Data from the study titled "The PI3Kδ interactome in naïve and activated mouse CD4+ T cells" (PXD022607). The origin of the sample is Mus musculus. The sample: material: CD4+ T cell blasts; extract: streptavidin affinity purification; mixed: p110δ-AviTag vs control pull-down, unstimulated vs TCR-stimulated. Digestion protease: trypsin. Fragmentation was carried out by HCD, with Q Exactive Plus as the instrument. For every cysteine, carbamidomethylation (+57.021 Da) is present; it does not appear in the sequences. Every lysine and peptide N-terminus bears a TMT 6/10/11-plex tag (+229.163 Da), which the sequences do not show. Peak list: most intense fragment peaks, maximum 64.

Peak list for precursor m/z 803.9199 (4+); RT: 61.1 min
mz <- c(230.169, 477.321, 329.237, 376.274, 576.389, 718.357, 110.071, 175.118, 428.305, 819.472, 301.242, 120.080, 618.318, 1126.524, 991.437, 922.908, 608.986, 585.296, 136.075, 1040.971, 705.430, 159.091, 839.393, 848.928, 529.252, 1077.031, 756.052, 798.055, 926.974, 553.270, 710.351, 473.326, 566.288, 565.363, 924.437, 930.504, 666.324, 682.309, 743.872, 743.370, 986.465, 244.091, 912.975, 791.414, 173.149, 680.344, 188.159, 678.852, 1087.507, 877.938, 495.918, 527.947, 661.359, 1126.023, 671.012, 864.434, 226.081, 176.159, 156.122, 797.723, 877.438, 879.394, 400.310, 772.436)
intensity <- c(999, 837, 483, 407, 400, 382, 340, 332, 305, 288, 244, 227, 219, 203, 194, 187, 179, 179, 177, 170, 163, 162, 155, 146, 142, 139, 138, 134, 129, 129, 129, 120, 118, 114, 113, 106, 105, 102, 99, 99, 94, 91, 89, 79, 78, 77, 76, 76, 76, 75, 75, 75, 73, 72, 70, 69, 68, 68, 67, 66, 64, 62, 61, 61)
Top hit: TSYEEFTHKDGVWNLQNEVTK
Certainty: 0.99
Modifications: only the fixed ones
Formula: C136[13C]12H225N32[15N]3O44
Calculated mass: 3211.6758 Da
Precursor error: -7.9 ppm
Share of listed intensity explained: 59%
Bonds covered: 16 of 20
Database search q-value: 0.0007
Protein match: Pre-mRNA-processing-splicing factor 8 (Prpf8, Q99PV0)
Species: Mus musculus
Peak labels: 110.071: immonium H, 120.080: immonium F, 136.075: immonium Y, 159.091: immonium W, 226.081: internal NE-H2O, 230.169: cleaved tag, 244.091: internal NE, 376.274: y1, 477.321: y2, 527.947: b9 3+, 566.288: b10 3+, 576.389: y3, 585.296: b11 3+, 618.318: b12 3+, 680.344: b13 3+, 705.430: y4, 710.351: b4, 718.357: b14 3+, 756.052: b15 3+, 791.414: b9 2+, 819.472: y5, 839.393: b5, 848.928: b10 2+, 877.438: b11 2+, 877.938: b11 2+ isotope, 926.974: b12 2+, 930.504: y6-NH3, 986.465: b6, 1077.031: b14 2+, 1087.507: b7